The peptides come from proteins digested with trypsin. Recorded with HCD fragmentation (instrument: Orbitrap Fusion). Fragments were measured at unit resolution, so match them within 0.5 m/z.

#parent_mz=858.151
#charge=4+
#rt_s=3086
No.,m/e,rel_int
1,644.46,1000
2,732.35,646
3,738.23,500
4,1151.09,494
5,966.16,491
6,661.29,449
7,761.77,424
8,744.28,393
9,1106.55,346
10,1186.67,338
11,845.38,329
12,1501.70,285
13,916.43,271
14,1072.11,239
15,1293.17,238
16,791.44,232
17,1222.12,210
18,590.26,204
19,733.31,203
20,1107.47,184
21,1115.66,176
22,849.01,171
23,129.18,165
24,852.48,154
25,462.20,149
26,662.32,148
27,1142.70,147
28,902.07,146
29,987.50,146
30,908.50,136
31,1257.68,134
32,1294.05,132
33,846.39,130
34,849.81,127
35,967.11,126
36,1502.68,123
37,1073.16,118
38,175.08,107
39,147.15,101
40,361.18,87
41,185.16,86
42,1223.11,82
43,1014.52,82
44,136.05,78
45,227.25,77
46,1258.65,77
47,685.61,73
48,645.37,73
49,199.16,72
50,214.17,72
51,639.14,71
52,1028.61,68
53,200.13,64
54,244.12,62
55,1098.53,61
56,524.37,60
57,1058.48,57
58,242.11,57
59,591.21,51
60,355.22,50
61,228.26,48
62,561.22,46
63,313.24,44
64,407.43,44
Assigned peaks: {"y1 +R": 175.08, "y3 +GE": 361.18, "y4 +T": 462.20, "y5 +Q": 590.26, "y6 +A": 661.29, "y7 +A": 732.35, "y8 +L": 845.38, "y9 +A": 916.43, "y10 +A": 987.50, "y14 2+": 644.46, "b17 2+": 1014.52, "b18 2+ +D": 1072.11, "b19 2+ +S": 1115.66, "b19 3+": 744.28, "b20 2+ +A": 1151.09, "b21 2+ +A": 1186.67, "b21 3+": 791.44, "b22 2+ +A": 1222.12, "b23 2+ +A": 1257.68, "b24 2+ +A": 1293.17, "b19-H2O 2+": 1106.55, "y5 13C": 591.21, "y6 13C": 662.32, "y7 13C": 733.31, "y8 13C": 846.39}
Proposed peptide: MEAERLAQM(+15.99)QQLSHQDDDSAAAAALAAQTGER [more likely than not] / M(+15.99)EAERLAQMQQLSHQDDDSAAAAALAAQTGER [less likely]
Localization is not certain.